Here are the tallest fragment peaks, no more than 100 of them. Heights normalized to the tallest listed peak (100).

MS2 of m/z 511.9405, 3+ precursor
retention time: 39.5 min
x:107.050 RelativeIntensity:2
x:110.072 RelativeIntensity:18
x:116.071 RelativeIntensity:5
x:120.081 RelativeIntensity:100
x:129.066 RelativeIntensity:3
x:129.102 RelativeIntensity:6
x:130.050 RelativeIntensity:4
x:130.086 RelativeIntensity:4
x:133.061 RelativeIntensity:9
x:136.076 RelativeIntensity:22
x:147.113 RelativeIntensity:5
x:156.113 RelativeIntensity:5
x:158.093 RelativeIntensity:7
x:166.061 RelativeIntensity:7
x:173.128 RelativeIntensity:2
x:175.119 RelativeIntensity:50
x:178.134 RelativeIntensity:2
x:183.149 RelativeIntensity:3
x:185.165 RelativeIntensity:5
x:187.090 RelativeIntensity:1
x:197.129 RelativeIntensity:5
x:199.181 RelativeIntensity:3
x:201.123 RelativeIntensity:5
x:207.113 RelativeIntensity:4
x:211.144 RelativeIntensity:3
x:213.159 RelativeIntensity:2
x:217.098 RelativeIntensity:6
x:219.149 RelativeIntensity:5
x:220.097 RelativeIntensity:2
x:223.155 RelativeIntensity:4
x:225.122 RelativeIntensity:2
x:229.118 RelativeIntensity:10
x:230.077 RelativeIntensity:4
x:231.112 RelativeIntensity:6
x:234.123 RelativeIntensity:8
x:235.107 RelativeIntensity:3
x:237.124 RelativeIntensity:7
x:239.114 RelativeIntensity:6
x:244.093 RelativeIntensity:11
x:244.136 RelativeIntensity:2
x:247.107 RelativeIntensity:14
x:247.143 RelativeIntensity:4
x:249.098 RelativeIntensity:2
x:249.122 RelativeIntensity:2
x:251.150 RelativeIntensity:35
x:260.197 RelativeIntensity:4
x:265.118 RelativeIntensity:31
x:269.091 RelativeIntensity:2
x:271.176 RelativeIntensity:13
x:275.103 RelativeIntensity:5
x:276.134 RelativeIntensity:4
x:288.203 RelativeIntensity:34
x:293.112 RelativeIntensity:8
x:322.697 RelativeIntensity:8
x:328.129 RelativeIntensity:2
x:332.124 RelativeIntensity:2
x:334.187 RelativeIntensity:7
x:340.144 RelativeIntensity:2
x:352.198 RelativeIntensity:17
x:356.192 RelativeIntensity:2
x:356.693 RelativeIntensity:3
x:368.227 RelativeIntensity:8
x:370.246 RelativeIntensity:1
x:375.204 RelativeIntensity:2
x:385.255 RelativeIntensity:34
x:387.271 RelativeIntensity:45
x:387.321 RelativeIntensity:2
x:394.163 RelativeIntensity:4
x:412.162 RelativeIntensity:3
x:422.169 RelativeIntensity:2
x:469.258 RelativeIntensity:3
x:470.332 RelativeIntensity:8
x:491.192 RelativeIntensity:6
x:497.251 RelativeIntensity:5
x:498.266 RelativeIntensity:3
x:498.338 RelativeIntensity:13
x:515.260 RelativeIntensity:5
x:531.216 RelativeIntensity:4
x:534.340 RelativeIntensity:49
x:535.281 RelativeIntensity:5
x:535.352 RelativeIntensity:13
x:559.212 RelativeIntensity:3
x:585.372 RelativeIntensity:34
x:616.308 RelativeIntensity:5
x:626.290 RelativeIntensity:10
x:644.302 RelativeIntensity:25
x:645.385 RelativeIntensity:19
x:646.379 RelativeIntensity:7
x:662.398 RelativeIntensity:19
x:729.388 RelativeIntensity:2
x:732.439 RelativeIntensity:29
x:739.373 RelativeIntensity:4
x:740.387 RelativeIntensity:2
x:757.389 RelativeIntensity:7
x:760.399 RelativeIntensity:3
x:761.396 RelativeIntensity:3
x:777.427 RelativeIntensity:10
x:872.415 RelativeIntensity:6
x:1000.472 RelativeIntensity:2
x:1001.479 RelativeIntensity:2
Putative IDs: {"LHTYELDQFVLR": 0.99}
Modified residues: none
Calculated monoisotopic mass: 1532.7987 Da
Bond coverage: 10 of 11
Species: Salmonella enterica
Observed mass: 1532.800 Da
Order taken from the database: L1-H2
Assigned peaks: 120.081 = imm(F), 175.119 = y1, 534.340 = y4, 387.271 = y3, 251.150 = b2, 288.203 = y2, 265.118 = internal-TY, 644.302 = b5, 136.076 = imm(Y), 662.398 = y5, 110.072 = imm(H), 352.198 = b3, 247.107 = internal-TY-H2O, 271.176 = y2-NH3, 244.093 = internal-DQ, 229.118 = internal-LD, 626.290 = b5-H2O, 777.427 = y6, 334.187 = b3-H2O, 237.124 = internal-TY-CO, 757.389 = b6, 158.093 = y1-NH3, 872.415 = b7, 239.114 = internal-HT, 497.251 = b4-H2O, 219.149 = internal-FV-CO, 201.123 = internal-LD-CO, 616.308 = a5, 515.260 = b4, 185.165 = internal-VL-CO, 276.134 = internal-QF, 739.373 = b6-H2O, 394.163 = internal-TYE, 531.216 = internal-HTYE, 223.155 = a2, 247.143 = internal-FV, 760.399 = y6-NH3, 213.159 = internal-VL, 375.204 = internal-QFV, 1001.479 = b8 isotope, 729.388 = a6, 1000.472 = b8, 370.246 = y3-NH3
Another precursor seems to contribute: EYFSLPLR, charge 2, m/z 512.78; its peaks: 293.112 = b2, 385.255 = y3, 498.338 = y4, 585.372 = y5, 732.439 = y6

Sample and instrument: Derived from Salmonella enterica subsp. enterica serovar Cerro. The digesting enzyme was trypsin. Measurements were performed with Q Exactive as the instrument.